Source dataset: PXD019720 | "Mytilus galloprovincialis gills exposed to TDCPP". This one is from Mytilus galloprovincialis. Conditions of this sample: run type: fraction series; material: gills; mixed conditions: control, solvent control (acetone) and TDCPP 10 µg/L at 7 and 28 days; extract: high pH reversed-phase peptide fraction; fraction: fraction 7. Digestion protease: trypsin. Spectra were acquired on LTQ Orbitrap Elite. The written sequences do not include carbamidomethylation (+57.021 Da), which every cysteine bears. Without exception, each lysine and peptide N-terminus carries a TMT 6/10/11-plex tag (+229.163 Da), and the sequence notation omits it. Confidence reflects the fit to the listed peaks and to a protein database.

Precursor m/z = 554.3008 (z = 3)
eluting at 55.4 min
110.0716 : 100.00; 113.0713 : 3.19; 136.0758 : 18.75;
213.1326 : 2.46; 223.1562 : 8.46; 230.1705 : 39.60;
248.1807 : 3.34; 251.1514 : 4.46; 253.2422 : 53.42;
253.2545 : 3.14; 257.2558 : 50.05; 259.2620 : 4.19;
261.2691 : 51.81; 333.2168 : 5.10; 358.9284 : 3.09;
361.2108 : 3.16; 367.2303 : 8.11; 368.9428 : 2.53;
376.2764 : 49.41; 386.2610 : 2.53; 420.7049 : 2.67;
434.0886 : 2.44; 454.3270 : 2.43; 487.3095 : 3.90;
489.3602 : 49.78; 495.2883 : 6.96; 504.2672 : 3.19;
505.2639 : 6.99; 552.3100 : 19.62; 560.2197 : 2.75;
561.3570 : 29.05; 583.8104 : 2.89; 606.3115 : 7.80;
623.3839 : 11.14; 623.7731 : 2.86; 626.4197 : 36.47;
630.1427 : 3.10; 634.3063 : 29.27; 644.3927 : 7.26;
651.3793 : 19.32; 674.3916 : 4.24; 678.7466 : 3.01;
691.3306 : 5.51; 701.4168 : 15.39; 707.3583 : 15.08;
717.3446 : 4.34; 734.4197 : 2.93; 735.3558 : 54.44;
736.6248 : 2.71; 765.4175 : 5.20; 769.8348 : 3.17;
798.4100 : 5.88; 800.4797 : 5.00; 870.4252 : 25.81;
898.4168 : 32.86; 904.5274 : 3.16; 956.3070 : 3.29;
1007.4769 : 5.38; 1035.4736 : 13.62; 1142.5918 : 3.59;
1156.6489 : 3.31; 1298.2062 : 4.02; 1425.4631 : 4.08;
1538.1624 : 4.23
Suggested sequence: MGSETYHHLK
Est. probability: 0.99
Also possible: nothing close
PTMs: only the fixed ones
Formula: C68[13C]8H119N17[15N]2O20S
Theoretical neutral mass: 1659.8809 Da
Intensity explained: 57%
Cleavages seen: 8 of 9
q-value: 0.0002
Assigned peaks: 110.0716 = immonium H; 136.0758 = immonium Y; 223.1562 = int HL-CO; 230.1705 = tag ion; 251.1514 = int HL; 333.2168 = a1; 361.2108 = b1; 376.2764 = y1; 489.3602 = y2; 505.2639 = b3; 606.3115 = a4; 626.4197 = y3; 634.3063 = b4; 707.3583 = a5; 717.3446 = b5-H2O; 735.3558 = b5; 870.4252 = a6; 898.4168 = b6; 1007.4769 = a7; 1035.4736 = b7